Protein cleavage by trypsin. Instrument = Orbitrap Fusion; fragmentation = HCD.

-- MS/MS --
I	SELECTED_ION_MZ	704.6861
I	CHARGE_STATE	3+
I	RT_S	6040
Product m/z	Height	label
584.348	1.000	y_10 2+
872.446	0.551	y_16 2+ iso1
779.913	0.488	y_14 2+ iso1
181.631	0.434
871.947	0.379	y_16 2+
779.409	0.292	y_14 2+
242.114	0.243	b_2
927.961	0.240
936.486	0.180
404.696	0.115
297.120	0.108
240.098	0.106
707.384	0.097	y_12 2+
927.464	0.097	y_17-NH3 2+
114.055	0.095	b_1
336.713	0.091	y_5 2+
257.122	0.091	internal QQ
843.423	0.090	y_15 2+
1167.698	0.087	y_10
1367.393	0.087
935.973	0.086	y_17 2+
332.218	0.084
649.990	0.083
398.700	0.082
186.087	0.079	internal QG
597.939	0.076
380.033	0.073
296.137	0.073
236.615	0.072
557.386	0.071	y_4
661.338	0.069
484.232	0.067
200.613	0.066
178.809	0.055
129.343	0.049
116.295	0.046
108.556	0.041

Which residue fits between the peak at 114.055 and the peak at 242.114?
The spacing of 128.059 matches glutamine (Q), whose residue mass is 128.059.

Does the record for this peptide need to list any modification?
Yes, this peptide carries acetylation on the N-terminus.

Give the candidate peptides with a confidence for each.
[+42.0106]-AQQGQGSMDPAVLDDIIRR (very high, 99%)

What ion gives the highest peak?
The ion y_10 2+ gives the peak at m/z 584.348; it corresponds to the last 10 residues (PAVLDDIIRR), charge 2+.

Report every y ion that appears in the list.
y4, y5, y10, y12, y14, y15, y16 and y17.